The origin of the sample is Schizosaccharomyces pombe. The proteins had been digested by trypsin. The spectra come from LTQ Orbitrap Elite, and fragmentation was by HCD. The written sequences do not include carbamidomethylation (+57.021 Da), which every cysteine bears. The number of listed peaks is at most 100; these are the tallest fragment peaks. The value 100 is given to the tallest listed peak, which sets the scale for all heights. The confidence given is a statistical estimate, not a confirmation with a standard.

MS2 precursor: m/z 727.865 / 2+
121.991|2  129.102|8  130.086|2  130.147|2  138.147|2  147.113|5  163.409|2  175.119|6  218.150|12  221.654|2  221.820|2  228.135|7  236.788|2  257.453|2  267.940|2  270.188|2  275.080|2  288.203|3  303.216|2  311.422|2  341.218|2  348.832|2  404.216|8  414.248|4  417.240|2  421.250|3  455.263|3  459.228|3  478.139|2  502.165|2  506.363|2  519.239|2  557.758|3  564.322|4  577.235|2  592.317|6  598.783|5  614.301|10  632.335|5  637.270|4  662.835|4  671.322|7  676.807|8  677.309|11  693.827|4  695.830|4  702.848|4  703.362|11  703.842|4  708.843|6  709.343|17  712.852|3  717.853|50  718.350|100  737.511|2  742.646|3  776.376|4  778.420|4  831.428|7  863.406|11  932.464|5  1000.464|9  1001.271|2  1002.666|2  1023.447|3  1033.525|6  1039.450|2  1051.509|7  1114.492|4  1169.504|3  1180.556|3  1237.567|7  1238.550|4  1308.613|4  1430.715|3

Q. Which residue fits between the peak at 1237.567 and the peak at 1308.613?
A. Gap: 71.046 | Match: alanine (A) | Residue mass: 71.037

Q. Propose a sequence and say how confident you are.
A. LNLNHSVTGDGEAK (99%)

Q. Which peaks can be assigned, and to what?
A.
m/z 147.113: y1
m/z 218.150: y2
m/z 404.216: y4
m/z 519.239: y5
m/z 677.309: y7
m/z 776.376: y8
m/z 863.406: y9
m/z 1000.464: y10
m/z 557.758: y11^2
m/z 614.301: y12^2
m/z 671.322: y13^2
m/z 228.135: b2
m/z 341.218: b3
m/z 455.263: b4
m/z 592.317: b5
m/z 778.420: b7
m/z 1051.509: b10
m/z 1237.567: b12
m/z 1308.613: b13
m/z 129.102: y1-18
m/z 130.086: y1-17
m/z 564.322: a5

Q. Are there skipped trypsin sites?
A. Count: 0.

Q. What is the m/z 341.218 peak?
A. m/z: 341.218 | Ion: b3 | Description: the first 3 residues (LNL), charge 1+

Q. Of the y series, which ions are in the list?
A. y1, y2, y4, y5, y7, y8, y9, y10, y11, y12 and y13.

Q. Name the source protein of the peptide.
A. RNA-binding post-transcriptional regulator cip2 (cip2, Q09868), residues 399 to 412.